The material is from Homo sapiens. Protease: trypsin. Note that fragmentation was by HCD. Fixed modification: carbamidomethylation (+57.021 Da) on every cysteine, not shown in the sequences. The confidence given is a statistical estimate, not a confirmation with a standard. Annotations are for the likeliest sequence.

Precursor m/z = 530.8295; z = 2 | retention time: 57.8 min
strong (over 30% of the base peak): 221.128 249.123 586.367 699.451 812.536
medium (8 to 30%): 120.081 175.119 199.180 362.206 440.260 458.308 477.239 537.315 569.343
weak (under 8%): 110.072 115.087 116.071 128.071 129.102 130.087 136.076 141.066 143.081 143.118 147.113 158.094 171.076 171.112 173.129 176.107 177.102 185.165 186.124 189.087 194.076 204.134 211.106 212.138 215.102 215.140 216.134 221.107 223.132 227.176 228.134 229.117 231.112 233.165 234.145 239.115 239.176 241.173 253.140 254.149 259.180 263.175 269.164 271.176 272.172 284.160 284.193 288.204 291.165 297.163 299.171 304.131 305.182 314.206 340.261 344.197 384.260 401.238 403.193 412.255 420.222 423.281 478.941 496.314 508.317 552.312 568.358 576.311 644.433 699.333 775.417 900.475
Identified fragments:
y1 +R 175.119
y2 +L 288.204
y4 +GL 458.308
y5 +Q 586.367
y6 +L 699.451
y7 +L 812.536
b2 +TF 249.123
b3 +L 362.206
y1-NH3 158.094
y2-NH3 271.176
y3-NH3 384.260
y5-NH3 569.343
b2-H2O 231.112
b3-H2O 344.197
a2 221.128
internal GL-CO 143.118
internal GL 171.112
internal LL-CO 199.180
internal LL 227.176
internal LQG 299.171
internal LLQG 412.255
imm F 120.081
Call: TFLLQGLLR
P(correct): 99%
Monoisotopic mass: 1059.6441 Da
Explained intensity: 68%
Bond coverage: 6 of 8
Source protein: Elongation factor Tu, mitochondrial (TUFM, P49411)
Protein positions: 24-32
Stretches of unproven order: T1-F2, G6-L7